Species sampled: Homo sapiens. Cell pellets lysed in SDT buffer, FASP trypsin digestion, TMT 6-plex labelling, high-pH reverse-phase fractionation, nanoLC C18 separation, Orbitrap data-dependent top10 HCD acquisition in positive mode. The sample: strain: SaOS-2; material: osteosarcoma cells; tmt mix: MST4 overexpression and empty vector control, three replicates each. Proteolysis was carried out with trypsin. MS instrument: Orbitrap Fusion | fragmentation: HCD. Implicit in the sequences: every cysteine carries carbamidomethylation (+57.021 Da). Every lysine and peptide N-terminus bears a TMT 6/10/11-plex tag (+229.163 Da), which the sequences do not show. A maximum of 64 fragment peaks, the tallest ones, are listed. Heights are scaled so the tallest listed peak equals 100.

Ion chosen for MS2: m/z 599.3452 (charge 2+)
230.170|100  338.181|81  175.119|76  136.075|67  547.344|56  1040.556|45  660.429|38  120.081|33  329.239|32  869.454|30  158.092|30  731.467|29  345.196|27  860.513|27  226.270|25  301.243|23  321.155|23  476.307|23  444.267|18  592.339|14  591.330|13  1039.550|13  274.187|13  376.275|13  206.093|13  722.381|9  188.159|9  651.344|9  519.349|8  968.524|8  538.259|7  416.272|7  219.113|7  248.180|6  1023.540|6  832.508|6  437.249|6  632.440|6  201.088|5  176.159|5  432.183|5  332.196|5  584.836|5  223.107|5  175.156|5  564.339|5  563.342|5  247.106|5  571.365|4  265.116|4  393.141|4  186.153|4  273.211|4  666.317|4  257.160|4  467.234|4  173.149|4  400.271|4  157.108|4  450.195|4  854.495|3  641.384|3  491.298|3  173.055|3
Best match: VFALAEYR
Reliability: 99%
Mods: only the fixed ones | Molecular formula: C54[13C]4H89N12[15N]O14 | Calculated monoisotopic mass: 1196.6756 Da | Precursor error: +0.2 ppm | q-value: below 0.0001 | Precursor neutral mass: 1196.676 Da | Residues whose order the peaks leave open: none
Peaks accounted for:
230.170|100[tag ion]  338.181|81[y2]  175.119|76[y1]  136.075|67[imm(Y)]  547.344|56[b3]  1040.556|45[unknown]  660.429|38[b4]  120.081|33[imm(F)]  329.239|32[b1]  869.454|30[y7]  158.092|30[y1-NH3]  731.467|29[b5]  345.196|27[unknown]  860.513|27[b6]  226.270|25[unknown]  301.243|23[a1]  321.155|23[y2-NH3]  476.307|23[b2]  444.267|18[unknown]  592.339|14[unknown]  591.330|13[unknown]  1039.550|13[unknown]  274.187|13[unknown]  376.275|13[unknown]  206.093|13[unknown]  722.381|9[y6]  188.159|9[unknown]  651.344|9[y5]  519.349|8[a3]  968.524|8[unknown]  538.259|7[y4]  416.272|7[unknown]  219.113|7[internal-FA]  248.180|6[unknown]  1023.540|6[unknown]  832.508|6[a6]  437.249|6[unknown]  632.440|6[unknown]  201.088|5[internal-AE]  176.159|5[unknown]  432.183|5[unknown]  332.196|5[internal-FAL]  584.836|5[unknown]  223.107|5[unknown]  175.156|5[unknown]  564.339|5[unknown]  563.342|5[unknown]  247.106|5[unknown]  571.365|4[unknown]  265.116|4[unknown]  393.141|4[unknown]  186.153|4[unknown]  273.211|4[unknown]  666.317|4[unknown]  257.160|4[unknown]  467.234|4[y3]  173.149|4[unknown]  400.271|4[unknown]  157.108|4[y1-H2O]  450.195|4[y3-NH3]  854.495|3[unknown]  641.384|3[unknown]  491.298|3[unknown]  173.055|3[unknown]